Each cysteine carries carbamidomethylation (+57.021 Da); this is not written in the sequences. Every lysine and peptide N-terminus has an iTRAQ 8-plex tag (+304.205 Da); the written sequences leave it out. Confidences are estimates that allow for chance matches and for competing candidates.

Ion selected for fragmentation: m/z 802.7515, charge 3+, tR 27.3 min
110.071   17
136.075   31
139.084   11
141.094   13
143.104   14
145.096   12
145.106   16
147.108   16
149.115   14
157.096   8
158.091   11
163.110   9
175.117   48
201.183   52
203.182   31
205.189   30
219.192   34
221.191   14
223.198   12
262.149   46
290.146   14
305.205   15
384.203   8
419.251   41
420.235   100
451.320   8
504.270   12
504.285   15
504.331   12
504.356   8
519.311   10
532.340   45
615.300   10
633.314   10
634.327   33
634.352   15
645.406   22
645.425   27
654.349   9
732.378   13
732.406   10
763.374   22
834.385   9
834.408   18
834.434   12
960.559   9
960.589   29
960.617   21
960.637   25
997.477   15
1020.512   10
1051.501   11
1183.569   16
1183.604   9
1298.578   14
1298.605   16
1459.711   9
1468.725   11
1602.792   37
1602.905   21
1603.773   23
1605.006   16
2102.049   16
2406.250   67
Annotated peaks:
175.117  y1 +R
262.149  y2 +S
504.270  y4 +LE
633.314  y5 +E
732.378  y6 +V
420.235  b1 +D
519.311  b2 +V
634.327  b3 +D
763.374  b4 +E
834.408  b5 +A
997.477  b6 +Y
158.091  y1-NH3
615.300  y5-H2O
136.075  Imm-Y
Putative IDs:
* DVDEAYMNKVELESR, 0.99
Modified residues: only the fixed ones
Formula: C89[13C]14H168N26[15N]2O35S
Calculated mass: 2405.2358 Da
Backbone bonds with an ion: 11 of 14
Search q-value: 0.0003
Protein match: Keratin, type II cytoskeletal 8 (KRT8, A0ABI8AMH6)
Organism: Felis catus
Neutral mass: 2405.233 Da
Residues the ladder does not order: M7-K9, L12-E13

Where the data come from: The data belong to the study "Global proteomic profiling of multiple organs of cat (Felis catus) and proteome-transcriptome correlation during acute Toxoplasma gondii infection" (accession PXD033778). Origin (species): Felis catus. Sample details: time: 7 days post-infection. Cleavage enzyme: trypsin. The measurements were made on TripleTOF 5600.